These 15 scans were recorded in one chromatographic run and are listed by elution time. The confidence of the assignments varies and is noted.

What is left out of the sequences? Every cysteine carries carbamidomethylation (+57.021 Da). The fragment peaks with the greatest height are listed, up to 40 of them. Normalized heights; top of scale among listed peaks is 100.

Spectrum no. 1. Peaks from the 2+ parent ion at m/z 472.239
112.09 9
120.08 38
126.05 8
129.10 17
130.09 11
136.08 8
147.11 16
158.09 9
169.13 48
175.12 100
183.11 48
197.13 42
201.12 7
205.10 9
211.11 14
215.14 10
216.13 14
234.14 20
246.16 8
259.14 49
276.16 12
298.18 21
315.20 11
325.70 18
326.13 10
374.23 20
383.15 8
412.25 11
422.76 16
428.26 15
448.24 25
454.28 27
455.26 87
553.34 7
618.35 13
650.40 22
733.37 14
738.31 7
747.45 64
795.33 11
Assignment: (pyro)-EVDGLDVSK
Assignment confidence: 75%
Alternatives: other 25%
What each peak is:
112.09 9 ?
120.08 38 ?
126.05 8 ?
129.10 17 y1-H2O
130.09 11 y1-NH3
136.08 8 ?
147.11 16 y1
158.09 9 ?
169.13 48 ?
175.12 100 ?
183.11 48 a2
197.13 42 ?
201.12 7 ?
205.10 9 ?
211.11 14 b2
215.14 10 ?
216.13 14 y2-H2O
234.14 20 y2
246.16 8 ?
259.14 49 ?
276.16 12 ?
298.18 21 ?
315.20 11 y3-H2O
325.70 18 ?
326.13 10 b3
374.23 20 ?
383.15 8 b4
412.25 11 ?
422.76 16 ?
428.26 15 ?
448.24 25 y4
454.28 27 ?
455.26 87 ?
553.34 7 ?
618.35 13 y6
650.40 22 ?
733.37 14 y7
738.31 7 ?
747.45 64 ?
795.33 11 ?

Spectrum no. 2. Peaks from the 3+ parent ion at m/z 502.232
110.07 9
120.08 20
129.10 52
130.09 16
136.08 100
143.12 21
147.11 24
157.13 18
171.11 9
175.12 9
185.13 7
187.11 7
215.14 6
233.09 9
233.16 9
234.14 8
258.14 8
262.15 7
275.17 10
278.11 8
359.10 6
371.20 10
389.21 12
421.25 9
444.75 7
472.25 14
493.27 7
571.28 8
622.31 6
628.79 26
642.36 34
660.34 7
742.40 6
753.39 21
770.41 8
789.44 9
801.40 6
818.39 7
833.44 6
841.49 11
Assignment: unknown

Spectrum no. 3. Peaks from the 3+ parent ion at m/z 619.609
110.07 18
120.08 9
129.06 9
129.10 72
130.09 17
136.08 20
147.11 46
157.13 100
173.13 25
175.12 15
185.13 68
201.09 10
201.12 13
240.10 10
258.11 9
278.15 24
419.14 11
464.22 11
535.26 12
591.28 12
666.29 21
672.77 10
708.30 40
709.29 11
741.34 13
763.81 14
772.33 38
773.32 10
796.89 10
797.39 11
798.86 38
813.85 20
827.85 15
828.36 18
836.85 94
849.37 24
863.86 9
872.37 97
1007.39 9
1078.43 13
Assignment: LAEQAERYDDMAS(fo)AMK
Assignment confidence: 85%
Alternatives: other 15%
Modifications: formylation on S13
Matched intensity: 71%
What each peak is:
110.07 18 ?
120.08 9 ?
129.06 9 ?
129.10 72 y1-H2O
130.09 17 y1-NH3
136.08 20 Imm-Y
147.11 46 y1
157.13 100 a2
173.13 25 ?
175.12 15 ?
185.13 68 b2
201.09 10 int. AE
201.12 13 ?
240.10 10 int. EQ-H2O
258.11 9 int. EQ
278.15 24 y2
419.14 11 ?
464.22 11 y4
535.26 12 y5
591.28 12 ?
666.29 21 y6
672.77 10 ?
708.30 40 y12++
709.29 11 ?
741.34 13 ?
763.81 14 y13-NH3++
772.33 38 y13++
773.32 10 ?
796.89 10 ?
797.39 11 ?
798.86 38 ?
813.85 20 ?
827.85 15 y14-H2O++
828.36 18 ?
836.85 94 y14++
849.37 24 ?
863.86 9 y15-NH3++
872.37 97 y15++
1007.39 9 ?
1078.43 13 ?

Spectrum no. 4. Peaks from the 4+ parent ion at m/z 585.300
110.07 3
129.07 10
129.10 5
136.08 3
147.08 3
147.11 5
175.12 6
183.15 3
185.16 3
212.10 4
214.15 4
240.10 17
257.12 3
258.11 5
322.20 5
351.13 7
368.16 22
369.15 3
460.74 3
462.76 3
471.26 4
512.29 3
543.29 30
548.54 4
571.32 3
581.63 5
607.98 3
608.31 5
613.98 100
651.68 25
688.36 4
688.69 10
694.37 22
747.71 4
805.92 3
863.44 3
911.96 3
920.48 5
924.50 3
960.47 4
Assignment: Q(deam)QQLPDGTGRDLNAAEALQRR
Assignment confidence: 55%
Alternatives: QQQ(deam)LPDGTGRDLNAAEALQRR 20%; QQ(deam)QLPDGTGRDLNAAEALQRR 10%; other 15%
The peaks do not settle the modification site.
What each peak is (top candidate):
110.07 3 ?
129.07 10 ?
129.10 5 ?
136.08 3 ?
147.08 3 ?
147.11 5 ?
175.12 6 y1
183.15 3 ?
185.16 3 ?
212.10 4 ?
214.15 4 ?
240.10 17 b2-H2O
257.12 3 int. QQ
258.11 5 b2
322.20 5 y5++
351.13 7 ?
368.16 22 b3-H2O
369.15 3 ?
460.74 3 ?
462.76 3 ?
471.26 4 ?
512.29 3 ?
543.29 30 y15+++
548.54 4 ?
571.32 3 y10++
581.63 5 y16+++
607.98 3 ?
608.31 5 ?
613.98 100 y17+++
651.68 25 y18+++
688.36 4 ?
688.69 10 ?
694.37 22 y19+++
747.71 4 ?
805.92 3 y15-NH3++
863.44 3 y16-NH3++
911.96 3 y17-NH3++
920.48 5 y17++
924.50 3 ?
960.47 4 ?

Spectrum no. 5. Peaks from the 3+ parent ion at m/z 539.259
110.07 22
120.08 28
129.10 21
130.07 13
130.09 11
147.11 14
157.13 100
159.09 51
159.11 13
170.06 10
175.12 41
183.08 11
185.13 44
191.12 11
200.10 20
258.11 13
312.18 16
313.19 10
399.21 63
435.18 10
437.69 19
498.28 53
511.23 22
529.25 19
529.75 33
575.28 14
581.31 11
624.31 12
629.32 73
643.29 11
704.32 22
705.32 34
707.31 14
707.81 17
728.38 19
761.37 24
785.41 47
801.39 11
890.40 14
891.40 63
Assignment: LAQENGW(diox)GVMVSHR
Assignment confidence: 85%
Alternatives: other 15%
Modifications: dioxidation on W7
Matched intensity: 56%
What each peak is:
110.07 22 Imm-H
120.08 28 ?
129.10 21 ?
130.07 13 ?
130.09 11 ?
147.11 14 ?
157.13 100 a2
159.09 51 Imm-W
159.11 13 ?
170.06 10 ?
175.12 41 y1
183.08 11 ?
185.13 44 b2
191.12 11 ?
200.10 20 int. AQ
258.11 13 int. QE
312.18 16 y2
313.19 10 b3
399.21 63 y3
435.18 10 ?
437.69 19 ?
498.28 53 y4
511.23 22 ?
529.25 19 ?
529.75 33 ?
575.28 14 ?
581.31 11 ?
624.31 12 ?
629.32 73 y5
643.29 11 y11-H2O++
704.32 22 ?
705.32 34 ?
707.31 14 y12-H2O++
707.81 17 y12-NH3++
728.38 19 ?
761.37 24 ?
785.41 47 y7
801.39 11 ?
890.40 14 ?
891.40 63 ?

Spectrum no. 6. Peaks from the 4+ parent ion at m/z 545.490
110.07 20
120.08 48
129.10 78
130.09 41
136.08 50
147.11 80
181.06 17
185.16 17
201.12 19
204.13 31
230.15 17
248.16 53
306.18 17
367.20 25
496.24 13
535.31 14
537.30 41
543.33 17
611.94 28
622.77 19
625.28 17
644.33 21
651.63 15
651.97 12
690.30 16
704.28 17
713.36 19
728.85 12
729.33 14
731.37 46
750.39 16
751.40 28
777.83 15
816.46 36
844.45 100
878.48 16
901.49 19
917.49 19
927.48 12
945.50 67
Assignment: EDT(-h2o)EEHHLRDYFEEYGK
Assignment confidence: 35%
Alternatives: EDTEE(-h2o)HHLRDYFEEYGK 15%; E(-h2o)DTEEHHLRDYFEEYGK 15%; EDTE(-h2o)EHHLRDYFEEYGK 15%; other 20%
The peaks do not settle the modification site.
What each peak is (top candidate):
110.07 20 Imm-H
120.08 48 Imm-F
129.10 78 y1-H2O
130.09 41 y1-NH3
136.08 50 Imm-Y
147.11 80 y1
181.06 17 ?
185.16 17 ?
201.12 19 ?
204.13 31 y2
230.15 17 ?
248.16 53 ?
306.18 17 ?
367.20 25 y3
496.24 13 y4
535.31 14 ?
537.30 41 ?
543.33 17 ?
611.94 28 ?
622.77 19 b10++
625.28 17 y5
644.33 21 ?
651.63 15 ?
651.97 12 ?
690.30 16 ?
704.28 17 ?
713.36 19 ?
728.85 12 y11++
729.33 14 ?
731.37 46 ?
750.39 16 ?
751.40 28 ?
777.83 15 b12++
816.46 36 ?
844.45 100 ?
878.48 16 ?
901.49 19 ?
917.49 19 ?
927.48 12 ?
945.50 67 ?

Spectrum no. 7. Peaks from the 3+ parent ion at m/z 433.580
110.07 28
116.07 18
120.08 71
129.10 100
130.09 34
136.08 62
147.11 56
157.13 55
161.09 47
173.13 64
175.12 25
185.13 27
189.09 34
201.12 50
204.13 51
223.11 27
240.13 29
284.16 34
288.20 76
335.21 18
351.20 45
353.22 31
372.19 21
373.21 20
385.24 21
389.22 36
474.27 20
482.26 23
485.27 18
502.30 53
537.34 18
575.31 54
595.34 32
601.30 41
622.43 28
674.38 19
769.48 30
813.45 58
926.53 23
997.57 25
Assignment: TSIAIDT(-h2o)IINQK
Assignment confidence: 60%
Alternatives: TSIAID(-h2o)TIINQK 30%
The peaks do not settle the modification site.
What each peak is (top candidate):
110.07 28 ?
116.07 18 ?
120.08 71 ?
129.10 100 y1-H2O
130.09 34 y1-NH3
136.08 62 ?
147.11 56 y1
157.13 55 ?
161.09 47 a2
173.13 64 ?
175.12 25 ?
185.13 27 ?
189.09 34 b2
201.12 50 ?
204.13 51 ?
223.11 27 ?
240.13 29 ?
284.16 34 b3-H2O
288.20 76 ?
335.21 18 ?
351.20 45 ?
353.22 31 ?
372.19 21 y3-NH3
373.21 20 b4
385.24 21 int. SIAI
389.22 36 y3
474.27 20 ?
482.26 23 ?
485.27 18 y4-NH3
502.30 53 y4
537.34 18 ?
575.31 54 ?
595.34 32 ?
601.30 41 ?
622.43 28 ?
674.38 19 ?
769.48 30 ?
813.45 58 y7
926.53 23 y8
997.57 25 y9

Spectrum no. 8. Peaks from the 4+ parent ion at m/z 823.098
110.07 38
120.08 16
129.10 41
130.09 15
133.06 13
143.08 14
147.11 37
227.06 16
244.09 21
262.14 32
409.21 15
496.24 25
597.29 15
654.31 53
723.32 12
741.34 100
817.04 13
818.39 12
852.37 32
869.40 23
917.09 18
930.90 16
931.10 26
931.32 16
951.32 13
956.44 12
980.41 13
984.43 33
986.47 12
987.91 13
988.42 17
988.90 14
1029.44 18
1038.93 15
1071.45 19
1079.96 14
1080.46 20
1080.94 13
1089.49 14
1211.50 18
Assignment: MTVAHM(ox)W(diox)FDNQIHEADTTEDQSGTSFDK
Assignment confidence: 20%
Alternatives: M(ox)TVAHMW(diox)FDNQIHEADTTEDQSGTSFDK 5%; M(ox)TVAHM(diox)WFDNQIHEADTTEDQSGTSFDK 5%; other 70%
The peaks do not settle the modification site.
What each peak is (top candidate):
110.07 38 Imm-H
120.08 16 Imm-F
129.10 41 y1-H2O
130.09 15 y1-NH3
133.06 13 ?
143.08 14 ?
147.11 37 y1
227.06 16 ?
244.09 21 int. DQ
262.14 32 y2
409.21 15 y3
496.24 25 y4
597.29 15 y5
654.31 53 y6
723.32 12 y7-H2O
741.34 100 y7
817.04 13 ?
818.39 12 ?
852.37 32 y8-NH3
869.40 23 y8
917.09 18 ?
930.90 16 ?
931.10 26 ?
931.32 16 ?
951.32 13 ?
956.44 12 ?
980.41 13 ?
984.43 33 y9
986.47 12 ?
987.91 13 b16++
988.42 17 b16++ iso1
988.90 14 ?
1029.44 18 b17-H2O++
1038.93 15 ?
1071.45 19 ?
1079.96 14 b18-H2O++
1080.46 20 b18-NH3++
1080.94 13 ?
1089.49 14 ?
1211.50 18 ?

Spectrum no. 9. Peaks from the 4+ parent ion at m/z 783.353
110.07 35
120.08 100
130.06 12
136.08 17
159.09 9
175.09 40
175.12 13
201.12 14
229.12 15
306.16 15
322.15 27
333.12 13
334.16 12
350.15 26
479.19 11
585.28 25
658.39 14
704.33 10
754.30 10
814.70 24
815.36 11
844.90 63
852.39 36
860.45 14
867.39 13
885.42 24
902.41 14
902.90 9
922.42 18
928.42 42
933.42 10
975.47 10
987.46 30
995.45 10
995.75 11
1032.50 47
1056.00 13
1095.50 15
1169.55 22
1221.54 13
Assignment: FWEVISDEHGIDPTGS(fo)YHGDSDLQLER
Assignment confidence: 15%
Alternatives: FWEVIS(fo)DEHGIDPTGSYHGDSDLQLER 15%; FWEVISDEHGIDPT(fo)GSYHGDSDLQLER 10%; other 60%
The peaks do not settle the modification site.
What each peak is (top candidate):
110.07 35 Imm-H
120.08 100 Imm-F
130.06 12 ?
136.08 17 Imm-Y
159.09 9 Imm-W
175.09 40 ?
175.12 13 y1
201.12 14 ?
229.12 15 ?
306.16 15 a2
322.15 27 ?
333.12 13 ?
334.16 12 b2
350.15 26 ?
479.19 11 ?
585.28 25 y10++
658.39 14 y5
704.33 10 ?
754.30 10 ?
814.70 24 ?
815.36 11 ?
844.90 63 ?
852.39 36 ?
860.45 14 y7
867.39 13 ?
885.42 24 ?
902.41 14 ?
902.90 9 ?
922.42 18 ?
928.42 42 ?
933.42 10 ?
975.47 10 y8
987.46 30 ?
995.45 10 ?
995.75 11 ?
1032.50 47 y9
1056.00 13 ?
1095.50 15 ?
1169.55 22 y10
1221.54 13 ?

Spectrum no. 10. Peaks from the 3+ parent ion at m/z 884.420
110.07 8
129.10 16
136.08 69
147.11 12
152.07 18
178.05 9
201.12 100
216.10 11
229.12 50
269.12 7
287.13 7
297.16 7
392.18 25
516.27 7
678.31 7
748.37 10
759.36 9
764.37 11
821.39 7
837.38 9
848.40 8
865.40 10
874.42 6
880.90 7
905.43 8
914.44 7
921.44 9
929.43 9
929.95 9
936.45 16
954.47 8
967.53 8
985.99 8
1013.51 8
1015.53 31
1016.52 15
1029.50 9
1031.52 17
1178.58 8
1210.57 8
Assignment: DLYANNVMSGGTTMYP(ox)GIADRMQK picked at isotope +2
Assignment confidence: 55%
Alternatives: DLYANNVMSGGTTM(ox)YPGIADRMQK picked at isotope +2 20%; DLYANNVMSGGTTMYPGIADRM(ox)QK picked at isotope +2 5%; other 20%
The peaks do not settle the modification site.
What each peak is (top candidate):
110.07 8 ?
129.10 16 y1-H2O
136.08 69 Imm-Y
147.11 12 y1
152.07 18 ?
178.05 9 ?
201.12 100 a2
216.10 11 int. GGT
229.12 50 b2
269.12 7 ?
287.13 7 ?
297.16 7 ?
392.18 25 b3
516.27 7 y9++
678.31 7 ?
748.37 10 y6
759.36 9 ?
764.37 11 y13++
821.39 7 y15++
837.38 9 ?
848.40 8 ?
865.40 10 ?
874.42 6 ?
880.90 7 ?
905.43 8 ?
914.44 7 ?
921.44 9 ?
929.43 9 ?
929.95 9 ?
936.45 16 ?
954.47 8 ?
967.53 8 ?
985.99 8 ?
1013.51 8 y9-H2O
1015.53 31 ?
1016.52 15 ?
1029.50 9 ?
1031.52 17 y9
1178.58 8 ?
1210.57 8 ?

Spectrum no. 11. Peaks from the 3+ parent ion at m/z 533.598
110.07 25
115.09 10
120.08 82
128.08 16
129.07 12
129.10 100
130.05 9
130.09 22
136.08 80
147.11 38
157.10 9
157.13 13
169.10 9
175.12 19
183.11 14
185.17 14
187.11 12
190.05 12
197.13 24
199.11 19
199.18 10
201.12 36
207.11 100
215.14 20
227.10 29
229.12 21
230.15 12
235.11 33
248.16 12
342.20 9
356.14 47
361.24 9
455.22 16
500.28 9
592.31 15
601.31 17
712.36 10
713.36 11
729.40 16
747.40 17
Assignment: SFYPEEVS(-h2o)SMVLTK
Assignment confidence: 20%
Alternatives: SFYPEEVSS(-h2o)MVLTK 20%; other 60%
The peaks do not settle the modification site.
What each peak is (top candidate):
110.07 25 ?
115.09 10 ?
120.08 82 Imm-F
128.08 16 ?
129.07 12 ?
129.10 100 y1-H2O
130.05 9 ?
130.09 22 y1-NH3
136.08 80 Imm-Y
147.11 38 y1
157.10 9 ?
157.13 13 ?
169.10 9 int. VS(-h2o)
175.12 19 ?
183.11 14 ?
185.17 14 ?
187.11 12 ?
190.05 12 ?
197.13 24 int. LT-H2O
199.11 19 int. PE-CO
199.18 10 ?
201.12 36 int. EV-CO
207.11 100 a2
215.14 20 int. LT
227.10 29 int. PE
229.12 21 int. EV
230.15 12 y2-H2O
235.11 33 b2
248.16 12 y2
342.20 9 ?
356.14 47 int. PEE
361.24 9 y3
455.22 16 int. PEEV
500.28 9 ?
592.31 15 y11-H2O++
601.31 17 y11++
712.36 10 ?
713.36 11 ?
729.40 16 y7-H2O
747.40 17 y7

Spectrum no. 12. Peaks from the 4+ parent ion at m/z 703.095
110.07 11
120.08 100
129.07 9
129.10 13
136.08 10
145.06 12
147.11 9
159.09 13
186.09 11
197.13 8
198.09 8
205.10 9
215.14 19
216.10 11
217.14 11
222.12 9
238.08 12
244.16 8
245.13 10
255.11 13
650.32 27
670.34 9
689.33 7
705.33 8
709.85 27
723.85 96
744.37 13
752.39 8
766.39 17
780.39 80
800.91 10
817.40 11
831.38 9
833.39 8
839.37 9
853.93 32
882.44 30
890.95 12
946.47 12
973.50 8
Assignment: SGPFGQ(-nh3)LFRPDNFIFGQTGAGNNWAK
Assignment confidence: 25%
Alternatives: SGPFGQLFRPDN(-nh3)FIFGQTGAGNNWAK 10%; other 65%
The peaks do not settle the modification site.
What each peak is (top candidate):
110.07 11 ?
120.08 100 Imm-F
129.07 9 int. GA
129.10 13 y1-H2O
136.08 10 ?
145.06 12 b2
147.11 9 y1
159.09 13 Imm-W
186.09 11 int. GQ
197.13 8 ?
198.09 8 ?
205.10 9 int. FG
215.14 19 ?
216.10 11 ?
217.14 11 int. PF-CO
222.12 9 ?
238.08 12 ?
244.16 8 ?
245.13 10 int. PF
255.11 13 ?
650.32 27 b12++
670.34 9 ?
689.33 7 ?
705.33 8 ?
709.85 27 ?
723.85 96 b13++
744.37 13 ?
752.39 8 ?
766.39 17 ?
780.39 80 b14++
800.91 10 ?
817.40 11 b8
831.38 9 ?
833.39 8 ?
839.37 9 ?
853.93 32 b15++
882.44 30 b16++
890.95 12 ?
946.47 12 b17++
973.50 8 b9

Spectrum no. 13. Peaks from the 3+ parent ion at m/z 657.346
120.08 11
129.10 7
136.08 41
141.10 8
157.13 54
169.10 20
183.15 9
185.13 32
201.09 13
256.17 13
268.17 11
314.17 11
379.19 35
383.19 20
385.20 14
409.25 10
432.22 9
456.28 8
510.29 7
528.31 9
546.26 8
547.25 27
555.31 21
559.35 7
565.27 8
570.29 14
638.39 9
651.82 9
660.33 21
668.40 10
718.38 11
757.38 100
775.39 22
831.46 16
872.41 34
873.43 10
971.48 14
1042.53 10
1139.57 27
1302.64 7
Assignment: no confident match

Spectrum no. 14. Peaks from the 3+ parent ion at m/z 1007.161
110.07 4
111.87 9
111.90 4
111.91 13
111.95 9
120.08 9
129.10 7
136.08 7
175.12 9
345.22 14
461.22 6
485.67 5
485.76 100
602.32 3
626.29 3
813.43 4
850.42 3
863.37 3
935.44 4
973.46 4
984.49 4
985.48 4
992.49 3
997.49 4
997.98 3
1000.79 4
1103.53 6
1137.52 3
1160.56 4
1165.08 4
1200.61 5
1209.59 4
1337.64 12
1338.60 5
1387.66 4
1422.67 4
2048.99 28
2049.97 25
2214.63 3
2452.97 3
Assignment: SVWVARNPPGFAFVEFEDPRDAADAVR picked at isotope +1
Assignment confidence: 60%
Alternatives: other 40%
What each peak is:
110.07 4 ?
111.87 9 ?
111.90 4 ?
111.91 13 ?
111.95 9 ?
120.08 9 Imm-F
129.10 7 ?
136.08 7 ?
175.12 9 y1
345.22 14 y3
461.22 6 ?
485.67 5 ?
485.76 100 y9++
602.32 3 y6
626.29 3 int. PRDAAD
813.43 4 b7
850.42 3 ?
863.37 3 ?
935.44 4 ?
973.46 4 ?
984.49 4 ?
985.48 4 ?
992.49 3 ?
997.49 4 y18-H2O++
997.98 3 y18-NH3++
1000.79 4 ?
1103.53 6 y20++
1137.52 3 ?
1160.56 4 y21++
1165.08 4 ?
1200.61 5 ?
1209.59 4 ?
1337.64 12 b24++
1338.60 5 ?
1387.66 4 ?
1422.67 4 b26++
2048.99 28 b18
2049.97 25 ?
2214.63 3 ?
2452.97 3 ?

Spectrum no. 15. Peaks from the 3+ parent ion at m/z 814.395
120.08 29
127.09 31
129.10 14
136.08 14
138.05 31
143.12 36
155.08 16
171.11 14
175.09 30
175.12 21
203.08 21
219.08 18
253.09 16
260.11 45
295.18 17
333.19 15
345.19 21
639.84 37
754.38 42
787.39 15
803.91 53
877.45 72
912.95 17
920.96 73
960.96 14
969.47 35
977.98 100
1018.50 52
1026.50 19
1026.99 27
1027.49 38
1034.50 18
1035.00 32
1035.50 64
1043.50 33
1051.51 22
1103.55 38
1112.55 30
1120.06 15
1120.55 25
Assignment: unidentified

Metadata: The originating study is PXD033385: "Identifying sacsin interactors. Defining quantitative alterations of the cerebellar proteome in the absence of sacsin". Organisms in this study: Homo sapiens and Mus musculus. The study asks what sacsin, the protein lost in the neurodegenerative ataxia ARSACS, does in neurons. Endogenous sacsin was immunoprecipitated from SH-SY5Y cells differentiated into neurons, with SACS knockout cells as the negative control, to find its interactors. Label-free proteomics compared cerebella of 5-month-old Sacs knockout and wild-type mice (3 each, each injected twice). Experimental condition: strain: C57BL/6; material: cerebellum; genotype: wild type; extract: whole tissue lysate (8 M urea); method: Orbitrap Exploris 480. Proteolysis was carried out with trypsin. MS/MS fragmentation: HCD.